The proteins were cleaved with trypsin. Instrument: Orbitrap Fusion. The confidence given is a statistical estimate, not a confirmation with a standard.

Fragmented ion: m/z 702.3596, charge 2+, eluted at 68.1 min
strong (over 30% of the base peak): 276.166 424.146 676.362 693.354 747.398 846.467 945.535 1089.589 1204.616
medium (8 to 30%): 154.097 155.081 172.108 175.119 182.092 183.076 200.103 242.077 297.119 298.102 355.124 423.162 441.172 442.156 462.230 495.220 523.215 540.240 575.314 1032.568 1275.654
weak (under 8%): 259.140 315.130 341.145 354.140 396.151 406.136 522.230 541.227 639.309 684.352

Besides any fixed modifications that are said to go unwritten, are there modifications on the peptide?
No modifications to list.

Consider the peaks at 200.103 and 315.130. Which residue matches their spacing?
The gap comes to 115.027. The residue that fits is aspartate (D), residue mass 115.027.

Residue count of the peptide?
Peptide length = 14 residues.

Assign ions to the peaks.
* 175.119 = y1+ +R
* 276.166 = y2+ +T
* 462.230 = y4+ +GE
* 575.314 = y5+ +L
* 676.362 = y6+ +T
* 747.398 = y7+ +A
* 846.467 = y8+ +V
* 945.535 = y9+ +V
* 1032.568 = y10+ +S
* 1089.589 = y11+ +G
* 1204.616 = y12+ +D
* 1275.654 = y13+ +A
* 200.103 = b2+ +QA
* 315.130 = b3+ +D
* 259.140 = y2-NH3+
* 182.092 = b2-H2O+
* 183.076 = b2-NH3+
* 297.119 = b3-H2O+
* 298.102 = b3-NH3+
* 354.140 = b4-H2O+
* 355.124 = b4-NH3+
* 441.172 = b5-H2O+
* 442.156 = b5-NH3+
* 540.240 = b6-H2O+
* 541.227 = b6-NH3+
* 639.309 = b7-H2O+
* 172.108 = a2+
* 693.354 = prec-H2O++

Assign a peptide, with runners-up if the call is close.
QADGSVVATLGETR
Conf.: 99%

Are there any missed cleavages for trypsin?
No site was missed.